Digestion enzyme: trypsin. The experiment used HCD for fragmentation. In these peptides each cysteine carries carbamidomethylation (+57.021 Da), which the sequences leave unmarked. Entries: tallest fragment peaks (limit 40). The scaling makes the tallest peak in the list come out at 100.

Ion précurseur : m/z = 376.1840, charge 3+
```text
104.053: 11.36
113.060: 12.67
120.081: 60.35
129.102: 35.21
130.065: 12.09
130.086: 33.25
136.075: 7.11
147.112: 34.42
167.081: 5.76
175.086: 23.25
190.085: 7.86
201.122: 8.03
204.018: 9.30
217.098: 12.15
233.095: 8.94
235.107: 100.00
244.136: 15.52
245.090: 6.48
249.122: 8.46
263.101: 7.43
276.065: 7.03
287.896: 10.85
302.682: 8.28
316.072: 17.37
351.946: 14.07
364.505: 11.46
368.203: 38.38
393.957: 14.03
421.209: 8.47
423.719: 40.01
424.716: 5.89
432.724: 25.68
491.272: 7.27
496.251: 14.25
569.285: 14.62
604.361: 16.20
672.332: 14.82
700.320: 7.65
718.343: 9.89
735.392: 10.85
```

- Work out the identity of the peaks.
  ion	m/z
y1	147.112
y4	491.272
y5	604.361
y5++	302.682
y6	735.392
y6++	368.203
y7++	432.724
b2	263.101
y1-H2O	129.102
y1-NH3	130.086
y7-H2O++	423.719
b2-H2O	245.090
a2	235.107
immonium M	104.053
immonium F	120.081

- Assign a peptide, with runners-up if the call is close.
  {"DFEMIRGMK": "99%"}

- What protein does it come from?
  Mitochondrial intermediate peptidase (MIPEP, Q99797), residues 335 to 343.

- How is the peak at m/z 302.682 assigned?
  m/z 302.682 = y5++; the last 5 residues (IRGMK), charge 2+.